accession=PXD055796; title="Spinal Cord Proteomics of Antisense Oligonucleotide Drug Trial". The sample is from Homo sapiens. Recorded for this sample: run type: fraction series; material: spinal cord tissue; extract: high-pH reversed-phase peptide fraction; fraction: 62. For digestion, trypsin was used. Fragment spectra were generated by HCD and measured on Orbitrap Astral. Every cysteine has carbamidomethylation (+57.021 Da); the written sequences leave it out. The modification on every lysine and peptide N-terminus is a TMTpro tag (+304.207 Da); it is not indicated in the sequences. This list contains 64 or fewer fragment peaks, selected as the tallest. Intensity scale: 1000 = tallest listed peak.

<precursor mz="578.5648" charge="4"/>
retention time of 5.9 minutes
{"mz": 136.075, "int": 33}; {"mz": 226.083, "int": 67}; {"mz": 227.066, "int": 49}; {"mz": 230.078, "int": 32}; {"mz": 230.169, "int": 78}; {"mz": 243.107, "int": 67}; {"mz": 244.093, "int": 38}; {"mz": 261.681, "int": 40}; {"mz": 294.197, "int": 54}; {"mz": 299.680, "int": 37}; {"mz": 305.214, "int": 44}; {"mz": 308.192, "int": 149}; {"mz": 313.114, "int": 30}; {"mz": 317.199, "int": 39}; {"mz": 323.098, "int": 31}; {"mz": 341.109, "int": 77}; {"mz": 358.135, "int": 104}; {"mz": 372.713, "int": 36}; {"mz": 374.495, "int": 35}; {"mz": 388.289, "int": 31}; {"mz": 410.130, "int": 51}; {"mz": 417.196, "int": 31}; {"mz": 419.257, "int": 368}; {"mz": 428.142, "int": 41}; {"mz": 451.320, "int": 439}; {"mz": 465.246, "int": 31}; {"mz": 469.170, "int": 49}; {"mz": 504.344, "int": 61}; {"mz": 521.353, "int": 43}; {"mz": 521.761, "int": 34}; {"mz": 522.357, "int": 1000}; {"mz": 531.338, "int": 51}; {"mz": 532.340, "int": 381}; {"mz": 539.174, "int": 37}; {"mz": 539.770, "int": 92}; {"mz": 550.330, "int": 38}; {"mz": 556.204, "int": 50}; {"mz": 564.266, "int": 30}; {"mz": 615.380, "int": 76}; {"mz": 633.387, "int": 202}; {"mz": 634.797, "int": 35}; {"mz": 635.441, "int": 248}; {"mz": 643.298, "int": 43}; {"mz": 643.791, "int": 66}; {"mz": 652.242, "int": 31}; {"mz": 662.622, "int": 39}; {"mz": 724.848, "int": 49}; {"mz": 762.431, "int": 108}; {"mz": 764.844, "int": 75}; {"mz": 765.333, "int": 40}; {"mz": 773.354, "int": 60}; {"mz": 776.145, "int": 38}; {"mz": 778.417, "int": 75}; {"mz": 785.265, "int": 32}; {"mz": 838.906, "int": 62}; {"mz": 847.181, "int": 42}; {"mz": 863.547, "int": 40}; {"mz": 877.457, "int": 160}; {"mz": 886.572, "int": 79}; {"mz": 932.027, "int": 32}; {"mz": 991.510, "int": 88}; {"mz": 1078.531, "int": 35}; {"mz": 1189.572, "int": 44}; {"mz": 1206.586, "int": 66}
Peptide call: NLTEDNSQNQDLIAK
Confidence: almost certain, 99%
Chemical formula: C85[13C]14H165N23[15N]4O35; Calculated monoisotopic mass: 2310.2312 Da; Intensity explained: 62%; Organism: Homo sapiens; Precursor neutral mass: 2310.230 Da; Order not fixed by the main ion series: N6-S7, N9-Q10, D11-L12
Peak labels: 522.357 y2 | 451.320 y1 | 532.340 b2 | 419.257 b1 | 635.441 y3 | 633.387 b3 | 877.457 b5 | 762.431 b4 | 358.135 NQD internal | 615.380 b3-H2O | 243.107 QN internal | 1206.586 b8 | 504.344 a2 | 305.214 cleaved tag | 1189.572 b8-NH3 | 863.547 y5 | 261.681 y2++ | 244.093 QD internal | 1078.531 b7 | 230.078 DN internal